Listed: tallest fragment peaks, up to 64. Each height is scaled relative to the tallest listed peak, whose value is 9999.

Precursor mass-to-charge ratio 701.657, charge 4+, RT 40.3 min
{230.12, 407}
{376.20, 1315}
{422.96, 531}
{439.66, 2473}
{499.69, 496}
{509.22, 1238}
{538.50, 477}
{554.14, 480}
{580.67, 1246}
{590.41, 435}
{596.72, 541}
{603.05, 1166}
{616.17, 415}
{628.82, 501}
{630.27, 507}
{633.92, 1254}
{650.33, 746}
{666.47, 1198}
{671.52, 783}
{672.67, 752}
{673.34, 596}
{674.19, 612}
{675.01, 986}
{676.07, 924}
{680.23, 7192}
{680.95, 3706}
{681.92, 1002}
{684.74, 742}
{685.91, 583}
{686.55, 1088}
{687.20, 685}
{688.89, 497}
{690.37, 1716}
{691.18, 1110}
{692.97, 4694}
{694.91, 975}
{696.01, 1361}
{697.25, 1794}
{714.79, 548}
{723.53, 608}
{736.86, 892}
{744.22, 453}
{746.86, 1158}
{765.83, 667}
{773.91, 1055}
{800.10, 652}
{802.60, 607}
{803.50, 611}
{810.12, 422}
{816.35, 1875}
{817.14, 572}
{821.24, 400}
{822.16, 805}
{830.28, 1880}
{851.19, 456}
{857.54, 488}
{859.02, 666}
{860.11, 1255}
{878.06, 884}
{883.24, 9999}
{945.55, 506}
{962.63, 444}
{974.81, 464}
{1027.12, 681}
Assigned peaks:
- 376.20: y1
- 773.91: y9^2
- 680.23: b11^2
- 816.35: y18^3 or a6
- 697.25: parent-18^4
Rank 1: (tmt)-QNTTLGATQLTERPAC(cam)VK(tmt)K(tmt) [0.99]
Mods: a TMT 6/10/11-plex tag on the N-terminus, carbamidomethylation on C16, a TMT 6/10/11-plex tag on K18 and a TMT 6/10/11-plex tag on K19 | Formula: C112[13C]12H214N31[15N]3O36S | Cleavages seen: 3 of 18 | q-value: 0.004 | Protein match: Phosphatidylinositol 4-kinase alpha (Pi4ka, E9Q3L2) | Protein positions: 1119-1137 | Organism: Mus musculus | Observed mass: 2802.599 Da | Order taken from the database: Q1-L10, E12-K18

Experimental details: The sample analysed here came from Mus musculus. The digestion used trypsin. Tandem mass spectra were obtained by CID. The fragment scans are low resolution (about ±0.5 m/z).